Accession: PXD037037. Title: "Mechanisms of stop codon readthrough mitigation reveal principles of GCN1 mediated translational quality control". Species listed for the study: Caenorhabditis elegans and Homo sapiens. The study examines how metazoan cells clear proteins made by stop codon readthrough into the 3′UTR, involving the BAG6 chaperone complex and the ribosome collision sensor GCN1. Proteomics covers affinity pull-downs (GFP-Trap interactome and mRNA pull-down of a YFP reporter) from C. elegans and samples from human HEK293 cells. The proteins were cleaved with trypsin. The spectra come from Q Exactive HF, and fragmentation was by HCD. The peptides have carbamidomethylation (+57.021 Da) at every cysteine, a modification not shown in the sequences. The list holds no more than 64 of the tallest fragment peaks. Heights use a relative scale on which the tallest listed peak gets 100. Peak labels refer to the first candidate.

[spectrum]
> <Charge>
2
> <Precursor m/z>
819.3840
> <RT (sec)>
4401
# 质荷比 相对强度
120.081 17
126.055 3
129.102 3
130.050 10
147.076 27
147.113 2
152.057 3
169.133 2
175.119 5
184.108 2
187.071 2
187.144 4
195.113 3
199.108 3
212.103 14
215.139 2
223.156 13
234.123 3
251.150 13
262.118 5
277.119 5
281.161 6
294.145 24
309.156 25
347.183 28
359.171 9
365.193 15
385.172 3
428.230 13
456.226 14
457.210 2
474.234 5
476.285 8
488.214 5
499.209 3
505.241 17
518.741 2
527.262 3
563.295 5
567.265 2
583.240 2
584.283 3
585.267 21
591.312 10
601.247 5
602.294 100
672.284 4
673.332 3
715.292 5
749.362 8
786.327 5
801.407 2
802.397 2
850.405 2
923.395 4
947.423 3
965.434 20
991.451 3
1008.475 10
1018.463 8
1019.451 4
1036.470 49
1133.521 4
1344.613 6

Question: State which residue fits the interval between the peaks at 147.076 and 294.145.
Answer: The observed gap, 147.069, agrees with the residue mass of phenylalanine (F), 147.068.

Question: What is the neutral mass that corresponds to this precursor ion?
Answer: 1636.753 Da, the result of (m/z minus 1.00728) times 2.

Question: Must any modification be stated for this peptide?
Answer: No modifications to list.

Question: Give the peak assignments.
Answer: y1 (147.076) | y2 (294.145) | y4 (505.241) | y5 (602.294) | y6 (673.332) | b2 (251.150) | b3 (365.193) | b5 (563.295) | b7 (749.362) | b8 (850.405) | b9 (965.434) | b10 (1036.470) | b10++ (518.741) | b11 (1133.521) | b11++ (567.265) | b13 (1344.613) | y1-NH3 (130.050) | y2-NH3 (277.119) | y4-NH3 (488.214) | y5-NH3 (585.267) | b3-H2O (347.183) | b9-H2O (947.423) | b10-NH3 (1019.451) | a2 (223.156) | a10 (1008.475) | internal-NP-CO (184.108) | internal-GE (187.071) | internal-PP (195.113) | internal-PT (199.108) | internal-NP (212.103) | internal-NF-CO (234.123) | internal-NF (262.118) | internal-PPN (309.156) | internal-PNF (359.171) | internal-PTGE (385.172) | internal-PPNF (456.226) | internal-PTGETD (601.247) | F immonium (120.081)

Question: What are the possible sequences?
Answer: HINPTGETDAPPNFQ (secure, 99%)

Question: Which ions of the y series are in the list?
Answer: y1, y2, y4, y5 and y6.

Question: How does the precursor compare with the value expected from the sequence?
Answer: Error +3.2 ppm vs. calculated m/z 819.3814.

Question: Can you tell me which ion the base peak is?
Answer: The annotation at m/z 602.294 is y5, which stands for the last 5 residues (PPNFQ), charge 1+.

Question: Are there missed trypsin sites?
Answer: No, none.